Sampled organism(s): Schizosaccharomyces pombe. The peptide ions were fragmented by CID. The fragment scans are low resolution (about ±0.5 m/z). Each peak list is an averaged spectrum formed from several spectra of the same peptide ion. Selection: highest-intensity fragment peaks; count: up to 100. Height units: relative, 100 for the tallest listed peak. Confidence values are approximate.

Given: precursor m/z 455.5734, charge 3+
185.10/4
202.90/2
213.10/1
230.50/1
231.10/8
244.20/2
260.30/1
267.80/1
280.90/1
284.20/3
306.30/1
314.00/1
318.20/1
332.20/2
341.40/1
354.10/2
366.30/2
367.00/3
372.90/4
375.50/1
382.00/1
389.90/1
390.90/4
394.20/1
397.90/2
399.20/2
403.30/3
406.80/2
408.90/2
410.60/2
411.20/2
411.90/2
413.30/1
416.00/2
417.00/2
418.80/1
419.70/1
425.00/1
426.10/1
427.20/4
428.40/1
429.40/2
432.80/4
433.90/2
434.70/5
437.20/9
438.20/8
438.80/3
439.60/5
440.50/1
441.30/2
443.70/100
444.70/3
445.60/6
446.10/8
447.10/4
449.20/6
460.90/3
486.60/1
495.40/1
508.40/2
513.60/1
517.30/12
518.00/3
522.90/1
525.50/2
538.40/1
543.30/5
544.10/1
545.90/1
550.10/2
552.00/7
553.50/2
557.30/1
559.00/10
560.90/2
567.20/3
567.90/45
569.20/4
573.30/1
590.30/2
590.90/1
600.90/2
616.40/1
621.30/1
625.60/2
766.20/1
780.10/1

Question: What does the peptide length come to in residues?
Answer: Number of residues: 12.

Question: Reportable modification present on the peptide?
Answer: Nope.

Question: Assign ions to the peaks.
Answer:
403.30 y(7) 2+
460.90 y(8) 2+
517.30 y(9) 2+
567.90 y(10) 2+
231.10 b(2)
559.00 y(10)-H2O 2+
427.20 b(4)-H2O
428.40 b(4)-H2O 13C

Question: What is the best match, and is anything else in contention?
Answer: DDTLDHTPLIPK - near certain

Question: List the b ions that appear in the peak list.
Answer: b2.

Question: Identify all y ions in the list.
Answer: y7, y8, y9 and y10.

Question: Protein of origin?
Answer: Bouquet formation protein 4 (bqt4, O60158), residues 20 to 31.